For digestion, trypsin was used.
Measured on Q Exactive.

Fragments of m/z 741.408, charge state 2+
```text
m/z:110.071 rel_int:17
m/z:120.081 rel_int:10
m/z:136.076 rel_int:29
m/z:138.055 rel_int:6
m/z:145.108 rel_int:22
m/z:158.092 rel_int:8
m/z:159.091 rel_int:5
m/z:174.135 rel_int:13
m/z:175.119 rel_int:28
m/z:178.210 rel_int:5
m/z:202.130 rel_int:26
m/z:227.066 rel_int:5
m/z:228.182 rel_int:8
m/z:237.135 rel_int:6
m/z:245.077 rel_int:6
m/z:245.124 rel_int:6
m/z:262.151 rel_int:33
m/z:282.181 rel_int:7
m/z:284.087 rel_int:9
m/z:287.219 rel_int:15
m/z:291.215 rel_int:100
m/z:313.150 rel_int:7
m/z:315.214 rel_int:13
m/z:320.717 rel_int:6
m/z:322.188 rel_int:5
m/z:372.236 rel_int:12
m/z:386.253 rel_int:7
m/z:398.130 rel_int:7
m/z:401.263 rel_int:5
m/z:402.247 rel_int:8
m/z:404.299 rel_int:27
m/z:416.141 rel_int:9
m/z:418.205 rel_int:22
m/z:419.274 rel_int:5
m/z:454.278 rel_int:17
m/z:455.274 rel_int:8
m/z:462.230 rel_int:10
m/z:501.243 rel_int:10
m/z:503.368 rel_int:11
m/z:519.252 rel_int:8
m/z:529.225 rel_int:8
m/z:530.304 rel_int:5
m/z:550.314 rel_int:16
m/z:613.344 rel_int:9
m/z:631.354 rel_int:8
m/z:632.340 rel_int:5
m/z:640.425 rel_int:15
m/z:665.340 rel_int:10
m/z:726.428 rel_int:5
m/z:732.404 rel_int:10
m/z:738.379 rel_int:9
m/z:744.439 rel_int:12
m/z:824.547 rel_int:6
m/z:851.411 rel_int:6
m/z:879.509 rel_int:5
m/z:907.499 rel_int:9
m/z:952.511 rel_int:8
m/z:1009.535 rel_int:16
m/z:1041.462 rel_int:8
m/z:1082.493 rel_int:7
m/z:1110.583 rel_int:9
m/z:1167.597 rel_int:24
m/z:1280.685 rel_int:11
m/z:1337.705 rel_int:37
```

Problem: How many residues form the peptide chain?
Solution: Number of residues: 13.

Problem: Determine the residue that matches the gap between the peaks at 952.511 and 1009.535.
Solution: The gap equals 57.024 and corresponds to glycine (G), which has a residue mass of 57.021.

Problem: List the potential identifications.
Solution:
1. (itraq4)-GLGTGTLYIAESR 99%

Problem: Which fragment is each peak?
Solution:
- y2, 262.151
- imm. Y, 136.076
- y1, 175.119
- b1, 202.130
- y11, 1167.597
- tag ion, 145.108
- y9, 1009.535
- a2, 287.219
- b2, 315.214
- a1, 174.135
- b7, 744.439
- b3, 372.236
- y12, 1280.685
- y4, 462.230
- prec-H2O^2, 732.404
- b8, 907.499
- y6, 738.379
- b6-H2O, 613.344
- y10, 1110.583
- y8, 952.511
- b6, 631.354
- y1-NH3, 158.092
- b4-H2O, 455.274
- y2-NH3, 245.124
- b5, 530.304
- y12-NH3^2, 632.340
- a8, 879.509
- b7-H2O, 726.428

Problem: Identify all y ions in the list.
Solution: y1, y2, y4, y6, y8, y9, y10, y11 and y12.

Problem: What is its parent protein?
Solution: Methylosome subunit pICln (Clns1a, Q61189), residues 31 to 43.